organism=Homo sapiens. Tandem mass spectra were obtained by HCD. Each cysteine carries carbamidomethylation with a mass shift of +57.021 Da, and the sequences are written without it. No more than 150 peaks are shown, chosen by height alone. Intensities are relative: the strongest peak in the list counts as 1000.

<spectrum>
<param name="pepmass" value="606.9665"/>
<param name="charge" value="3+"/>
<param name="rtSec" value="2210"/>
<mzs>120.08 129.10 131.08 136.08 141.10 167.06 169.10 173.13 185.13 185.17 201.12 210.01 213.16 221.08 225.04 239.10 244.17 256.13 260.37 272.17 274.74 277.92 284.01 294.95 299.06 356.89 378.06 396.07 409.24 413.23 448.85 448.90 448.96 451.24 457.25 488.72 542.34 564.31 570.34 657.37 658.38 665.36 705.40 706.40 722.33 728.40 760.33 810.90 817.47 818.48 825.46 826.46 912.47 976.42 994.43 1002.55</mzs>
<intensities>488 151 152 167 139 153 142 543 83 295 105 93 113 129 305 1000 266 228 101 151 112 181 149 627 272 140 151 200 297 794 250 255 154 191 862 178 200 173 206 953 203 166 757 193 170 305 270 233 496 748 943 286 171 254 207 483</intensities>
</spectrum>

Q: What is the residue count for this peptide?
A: The peptide has 18 residues.

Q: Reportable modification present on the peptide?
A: No, none to report.

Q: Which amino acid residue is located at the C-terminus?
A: Arginine, symbol R.

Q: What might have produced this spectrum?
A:
1. TPGTGQSMFSPASIGQPR - almost certain

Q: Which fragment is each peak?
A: immonium F at 120.08 | b3 at 256.13 | y2 at 272.17 | y8²⁺ at 413.23 | y4 at 457.25 | y5 at 570.34 | y6 at 657.37 | y6 isotope at 658.38 | y7 at 728.40 | b8 at 760.33 | y16²⁺ at 810.90 | y8 at 825.46 | y8 isotope at 826.46 | b10-H2O at 976.42 | b10 at 994.43

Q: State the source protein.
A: Nucleoporin NUP35 (NUP35, Q8NFH5), residues 129 to 146.

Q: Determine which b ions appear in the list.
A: b3, b8 and b10.

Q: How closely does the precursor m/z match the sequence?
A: Taking 606.9650 as the calculated m/z, the error equals +2.5 ppm.